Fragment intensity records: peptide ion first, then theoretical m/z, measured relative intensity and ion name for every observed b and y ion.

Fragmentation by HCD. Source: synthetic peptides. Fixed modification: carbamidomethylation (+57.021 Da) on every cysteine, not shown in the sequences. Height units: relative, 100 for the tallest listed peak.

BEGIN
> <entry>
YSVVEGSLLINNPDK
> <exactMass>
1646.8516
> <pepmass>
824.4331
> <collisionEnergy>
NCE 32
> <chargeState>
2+
peak_mz,rel. int.,Annotation
147.1128,6.7,y1
251.1026,47.2,b2
262.1397,5.6,y2
350.1711,30.3,b3
359.1925,47.2,y3
449.2395,7.9,b4
473.2354,28.1,y4
587.2784,58.4,y5
649.8512,2.2,y12++
699.3854,1.1,y13++
700.3624,49.4,y6
813.4465,44.9,y7
926.5306,21.4,y8
1013.5626,21.4,y9
1070.5841,100.0,y10
1199.6266,85.4,y11
1298.6951,54.0,y12
1397.7634,9.0,y13
1484.7955,4.5,y14
END

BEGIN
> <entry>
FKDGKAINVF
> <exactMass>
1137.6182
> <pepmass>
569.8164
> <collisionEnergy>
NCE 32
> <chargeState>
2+
peak_mz,rel. int.,Annotation
166.0863,100.0,y1
265.1547,31.0,y2
276.1707,47.0,b2
380.7213,5.0,b7++
391.1976,14.0,b3
437.7427,31.0,b8++
487.2769,30.0,b9++
496.2822,24.0,y9++
576.3140,25.0,b5
647.3511,24.0,b6
691.4138,4.0,y6
748.4352,36.0,y7
760.4352,41.0,b7
863.4622,73.0,y8
874.4781,67.0,b8
973.5466,21.0,b9
991.5571,14.0,y9
END

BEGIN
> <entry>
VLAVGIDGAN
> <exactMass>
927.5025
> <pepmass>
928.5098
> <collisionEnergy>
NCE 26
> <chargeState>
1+
peak_mz,rel. int.,Annotation
133.0608,9.0,y1
204.0979,5.0,y2
213.1598,19.0,b2
261.1194,10.0,y3
284.1969,79.0,b3
376.1463,37.0,y4
383.2653,37.0,b4
440.2867,88.0,b5
489.2303,29.0,y5
546.2518,100.0,y6
553.3708,60.0,b6
645.3203,84.0,y7
668.3978,36.0,b7
716.3574,56.0,y8
725.4192,23.0,b8
796.4564,49.0,b9
829.4414,4.0,y9
END

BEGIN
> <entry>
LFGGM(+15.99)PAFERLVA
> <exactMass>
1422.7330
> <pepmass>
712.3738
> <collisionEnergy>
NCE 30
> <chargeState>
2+
peak_mz,rel. int.,Annotation
189.1234,2.0,y2
261.1598,14.0,b2
318.1812,5.0,b3
375.2027,4.0,b4
451.7584,9.0,y8++
458.3085,5.0,y4
522.2381,12.0,b5
525.2761,4.0,y9++
561.7737,8.0,b10++
587.3511,8.0,y5
618.3157,8.0,b11++
655.8317,5.0,y12++
667.8499,3.0,b12++
734.4196,11.0,y6
805.4567,6.0,y7
902.5094,100.0,y8
1049.5448,3.0,y9
1106.5663,4.0,y10
1163.5878,23.0,y11
1235.6241,1.0,b11
1310.6561,2.0,y12
END

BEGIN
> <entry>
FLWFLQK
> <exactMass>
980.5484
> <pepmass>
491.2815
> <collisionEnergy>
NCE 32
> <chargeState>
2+
peak_mz,rel. int.,Annotation
147.1128,10.0,y1
261.1598,25.0,b2
275.1714,28.0,y2
361.2052,2.0,y5++
388.2554,44.0,y3
447.2391,24.0,b3
535.3239,42.0,y4
594.3075,2.0,b4
721.4032,100.0,y5
834.4872,16.0,y6
END

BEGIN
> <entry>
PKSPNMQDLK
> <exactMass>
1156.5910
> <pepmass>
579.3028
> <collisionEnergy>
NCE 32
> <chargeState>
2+
peak_mz,rel. int.,Annotation
147.1128,20.0,y1
226.1550,67.0,b2
260.1969,35.0,y2
313.1870,27.0,b3
375.2238,5.0,y3
423.2129,6.0,y7++
449.7080,5.0,b8++
466.7289,3.0,y8++
503.2824,7.0,y4
524.2827,1.0,b5
530.7764,16.0,y9++
634.3229,9.0,y5
748.3658,10.0,y6
783.3818,1.0,b7
845.4186,63.0,y7
898.4088,16.0,b8
932.4506,100.0,y8
1011.4928,4.0,b9
1060.5455,12.0,y9
END